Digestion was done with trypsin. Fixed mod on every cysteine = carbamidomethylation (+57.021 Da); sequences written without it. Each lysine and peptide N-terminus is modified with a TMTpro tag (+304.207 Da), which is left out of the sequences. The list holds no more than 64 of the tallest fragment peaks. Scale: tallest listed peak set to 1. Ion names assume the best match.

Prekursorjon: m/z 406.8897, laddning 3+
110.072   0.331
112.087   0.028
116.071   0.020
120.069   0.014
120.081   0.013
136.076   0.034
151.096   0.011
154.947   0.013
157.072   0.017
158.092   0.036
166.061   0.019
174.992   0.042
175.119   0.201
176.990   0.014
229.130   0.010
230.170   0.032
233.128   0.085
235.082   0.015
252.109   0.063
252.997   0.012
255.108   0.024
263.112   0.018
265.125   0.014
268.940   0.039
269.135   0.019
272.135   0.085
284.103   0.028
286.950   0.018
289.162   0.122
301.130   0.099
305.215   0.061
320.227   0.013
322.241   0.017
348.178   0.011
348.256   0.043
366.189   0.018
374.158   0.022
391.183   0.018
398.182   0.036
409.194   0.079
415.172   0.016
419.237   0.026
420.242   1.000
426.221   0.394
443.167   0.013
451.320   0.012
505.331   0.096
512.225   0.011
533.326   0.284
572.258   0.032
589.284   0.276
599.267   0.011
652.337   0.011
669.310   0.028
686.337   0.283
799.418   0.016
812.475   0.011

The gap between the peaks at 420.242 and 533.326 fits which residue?
The spacing of 113.084 matches leucine or isoleucine (L/I), whose residue mass is 113.084.

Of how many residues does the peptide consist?
Number of residues: 7.

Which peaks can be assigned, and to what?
{"immonium H": 110.072, "immonium R-NH3": 112.087, "immonium Y": 136.076, "y1-NH3": 158.092, "y1": 175.119, "int HN": 252.109, "y2-NH3": 272.135, "y2": 289.162, "int YH": 301.130, "tag ion": 305.215, "int PYH": 398.182, "y3-NH3": 409.194, "int YHN": 415.172, "b1": 420.242, "y3": 426.221, "a2": 505.331, "int PYHN": 512.225, "b2": 533.326, "y4-NH3": 572.258, "y4": 589.284, "y5-NH3": 669.310, "y5": 686.337, "y6": 799.418}

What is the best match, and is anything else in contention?
DIPYHNR
Confidence in the match: 0.99
Other possibilities: n/a

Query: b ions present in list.
b1 and b2.

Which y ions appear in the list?
y1, y2, y3, y4, y5 and y6.